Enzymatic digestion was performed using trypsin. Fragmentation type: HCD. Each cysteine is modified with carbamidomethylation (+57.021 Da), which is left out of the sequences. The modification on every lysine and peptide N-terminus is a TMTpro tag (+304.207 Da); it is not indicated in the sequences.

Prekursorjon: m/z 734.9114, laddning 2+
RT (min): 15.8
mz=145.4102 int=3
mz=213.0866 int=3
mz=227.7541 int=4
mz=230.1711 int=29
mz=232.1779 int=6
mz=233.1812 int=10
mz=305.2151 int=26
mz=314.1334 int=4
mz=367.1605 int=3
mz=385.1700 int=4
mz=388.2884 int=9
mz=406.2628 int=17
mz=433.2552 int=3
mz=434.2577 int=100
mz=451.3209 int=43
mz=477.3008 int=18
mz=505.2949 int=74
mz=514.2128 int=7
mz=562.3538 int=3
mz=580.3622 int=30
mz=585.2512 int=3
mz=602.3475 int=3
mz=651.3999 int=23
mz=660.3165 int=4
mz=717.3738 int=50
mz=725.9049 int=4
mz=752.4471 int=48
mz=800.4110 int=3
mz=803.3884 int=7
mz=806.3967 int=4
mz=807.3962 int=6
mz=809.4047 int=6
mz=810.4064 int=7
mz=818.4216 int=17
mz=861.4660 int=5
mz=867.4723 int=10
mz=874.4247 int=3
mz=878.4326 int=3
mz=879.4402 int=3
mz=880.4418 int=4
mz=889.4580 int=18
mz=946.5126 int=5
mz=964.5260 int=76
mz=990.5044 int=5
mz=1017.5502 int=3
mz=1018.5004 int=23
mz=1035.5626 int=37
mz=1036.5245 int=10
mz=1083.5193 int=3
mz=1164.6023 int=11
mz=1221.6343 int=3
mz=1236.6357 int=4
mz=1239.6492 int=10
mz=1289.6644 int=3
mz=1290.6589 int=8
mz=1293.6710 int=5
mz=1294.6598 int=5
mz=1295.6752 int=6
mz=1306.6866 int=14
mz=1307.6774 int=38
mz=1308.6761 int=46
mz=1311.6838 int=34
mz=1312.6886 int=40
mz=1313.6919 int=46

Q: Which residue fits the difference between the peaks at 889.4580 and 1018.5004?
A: Taking the difference yields 129.0424, in agreement with glutamate (E), residue mass 129.0426.

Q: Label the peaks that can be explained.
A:
y1 +K	451.3209
y2 +E	580.3622
y3 +A	651.3999
y4 +T	752.4471
y5 +D	867.4723
y6 +P	964.5260
y7 +A	1035.5626
b1 +E	434.2577
b2 +A	505.2949
b3 +P	602.3475
b4 +D	717.3738
b5 +T	818.4216
b6 +A	889.4580
b7 +E	1018.5004
y2-H2O	562.3538
y6-H2O	946.5126
y7-H2O	1017.5502
b5-H2O	800.4110
a1	406.2628
a2	477.3008
a6	861.4660
a7	990.5044
parent-H2O(2+)	725.9049
int(PD)	213.0866
int(PDT)	314.1334
int(APDT)	385.1700
int(PDTAE)	514.2128
intact tag	305.2151

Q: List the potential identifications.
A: EAPDTAEK, probability 99%

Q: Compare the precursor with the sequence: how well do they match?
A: The m/z calculates to 734.9106, so the error is +1.1 ppm.